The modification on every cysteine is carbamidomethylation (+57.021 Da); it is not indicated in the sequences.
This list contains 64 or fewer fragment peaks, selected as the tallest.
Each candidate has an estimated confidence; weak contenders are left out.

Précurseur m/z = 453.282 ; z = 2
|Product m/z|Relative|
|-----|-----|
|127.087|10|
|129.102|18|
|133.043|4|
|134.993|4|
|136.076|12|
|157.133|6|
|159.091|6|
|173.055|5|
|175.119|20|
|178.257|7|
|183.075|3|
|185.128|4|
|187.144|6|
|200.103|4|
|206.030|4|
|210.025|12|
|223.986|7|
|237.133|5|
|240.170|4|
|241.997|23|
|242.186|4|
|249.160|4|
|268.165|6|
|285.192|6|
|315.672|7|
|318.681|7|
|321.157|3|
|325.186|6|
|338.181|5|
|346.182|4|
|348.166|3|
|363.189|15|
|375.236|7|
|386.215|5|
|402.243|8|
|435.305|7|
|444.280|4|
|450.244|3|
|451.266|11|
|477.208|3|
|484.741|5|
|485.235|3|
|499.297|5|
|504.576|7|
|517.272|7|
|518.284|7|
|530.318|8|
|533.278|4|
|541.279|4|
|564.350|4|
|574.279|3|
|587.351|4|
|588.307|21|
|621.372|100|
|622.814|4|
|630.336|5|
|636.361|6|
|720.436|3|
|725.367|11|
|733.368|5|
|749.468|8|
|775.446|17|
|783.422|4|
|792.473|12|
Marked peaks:
175.119,y1
338.181,y2
451.266,y3
564.350,y4
621.372,y5
749.468,y6
375.236,y6 2+
285.192,b2
321.157,y2-NH3
268.165,b2-NH3
325.186,b3-NH3
129.102,a1
444.280,prec-H2O 2+
136.076,imm(Y)
First choice: [+43.0058]-IKGILYR (low, 60%) / IK[+43.0058]GILYR (very low, 30%)
Positional isomers that this scan does not fully resolve.
Species: Mus musculus
Neutral mass: 904.549 Da

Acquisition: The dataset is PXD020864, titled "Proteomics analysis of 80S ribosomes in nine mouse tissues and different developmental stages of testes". Sample source (organism): Mus musculus. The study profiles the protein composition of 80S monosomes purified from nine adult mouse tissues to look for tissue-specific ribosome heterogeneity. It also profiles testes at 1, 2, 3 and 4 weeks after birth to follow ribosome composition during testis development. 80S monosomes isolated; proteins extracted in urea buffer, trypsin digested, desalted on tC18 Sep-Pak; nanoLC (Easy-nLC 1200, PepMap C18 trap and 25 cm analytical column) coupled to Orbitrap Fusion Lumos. Sample conditions: material: kidney; time: adult; extract: 80S ribosome (monosome) proteins. The protease used was trypsin. Fragmentation: HCD; instrument: Orbitrap Fusion Lumos.